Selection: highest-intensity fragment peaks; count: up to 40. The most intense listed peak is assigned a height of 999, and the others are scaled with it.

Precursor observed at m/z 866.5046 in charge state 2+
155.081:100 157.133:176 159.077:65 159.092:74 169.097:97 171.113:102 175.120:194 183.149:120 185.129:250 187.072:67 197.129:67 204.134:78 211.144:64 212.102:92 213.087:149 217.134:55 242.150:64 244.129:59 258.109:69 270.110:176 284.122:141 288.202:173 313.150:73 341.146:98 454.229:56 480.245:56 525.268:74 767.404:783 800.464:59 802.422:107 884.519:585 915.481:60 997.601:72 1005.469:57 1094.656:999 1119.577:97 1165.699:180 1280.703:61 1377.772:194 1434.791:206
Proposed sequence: ALIGPDAPIPASLEIVR, probability 0.99
Modifications: none | Theoretical neutral mass: 1730.9931 Da | Precursor error: +0.9 ppm | Explained intensity: 66% | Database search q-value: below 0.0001 | Organism: Cupriavidus metallidurans | Order taken from the database: A1-L2, P10-V16
Assignments:
  155.081 internal GP
  157.133 a(2)
  159.077 internal AS
  169.097 internal AP
  171.113 internal IG
  175.120 y(1)
  183.149 internal PI-CO
  185.129 b(2)
  187.072 internal DA
  211.144 internal PI
  213.087 internal PD
  270.110 internal GPD
  284.122 internal PDA
  341.146 internal GPDA
  884.519 y(8)
  997.601 y(9)
  1094.656 y(10)
  1165.699 y(11)
  1280.703 y(12)
  1377.772 y(13)
  1434.791 y(14)

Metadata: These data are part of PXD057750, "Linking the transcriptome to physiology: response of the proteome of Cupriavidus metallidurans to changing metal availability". Sampled organism(s): Cupriavidus metallidurans CH34. Sample details: medium: Tris-buffered mineral salt medium with sodium gluconate. Proteolysis was carried out with trypsin. MS/MS on Orbitrap Exploris 480, fragmentation by HCD.